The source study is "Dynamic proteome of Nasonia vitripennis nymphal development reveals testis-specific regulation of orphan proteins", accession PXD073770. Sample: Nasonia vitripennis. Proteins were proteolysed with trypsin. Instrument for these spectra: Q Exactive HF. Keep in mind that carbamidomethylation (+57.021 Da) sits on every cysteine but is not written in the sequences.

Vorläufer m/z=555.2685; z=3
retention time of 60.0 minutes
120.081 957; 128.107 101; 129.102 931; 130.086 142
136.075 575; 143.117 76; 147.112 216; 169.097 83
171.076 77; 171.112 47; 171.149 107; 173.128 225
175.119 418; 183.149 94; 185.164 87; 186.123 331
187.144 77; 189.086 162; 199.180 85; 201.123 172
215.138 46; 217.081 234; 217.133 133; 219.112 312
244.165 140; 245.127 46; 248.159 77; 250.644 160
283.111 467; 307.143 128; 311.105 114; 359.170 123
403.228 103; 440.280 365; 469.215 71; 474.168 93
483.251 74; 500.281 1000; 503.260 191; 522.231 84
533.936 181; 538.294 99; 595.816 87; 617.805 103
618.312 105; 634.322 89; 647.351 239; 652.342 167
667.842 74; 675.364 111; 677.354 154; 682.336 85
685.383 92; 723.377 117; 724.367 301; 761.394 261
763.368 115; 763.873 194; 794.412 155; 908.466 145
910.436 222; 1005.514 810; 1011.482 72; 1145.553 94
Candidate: M[Oxidation]YYGKPFNFPIDR
Posterior probability: 0.99
Modified residues: oxidation on M1 | Molecular formula: C79H110N18O20S | Mass error: -1.7 ppm | Explained intensity: 51% | Backbone bonds with an ion: 9 of 12 | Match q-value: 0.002 | Organism: Nasonia vitripennis | Observed mass: 1662.784 Da | Residues the ladder does not order: M1-Y2, G4-K5, I11-D12
Fragment ions: imm F at 120.081; imm Y at 136.075; y1 at 175.119; GK internal at 186.123; PF-CO internal at 217.133; PF internal at 245.127; y4(2+) at 250.644; a2 at 283.111; b2 at 311.105; PFN internal at 359.170; y3 at 403.228; b3 at 474.168; y4-NH3 at 483.251; y4 at 500.281; y8(2+) at 503.260; prec-CH4SO(3+) at 533.936; y10(2+) at 595.816; y5 at 647.351; y11(2+) at 677.354; y6 at 761.394; y7 at 908.466; y8 at 1005.514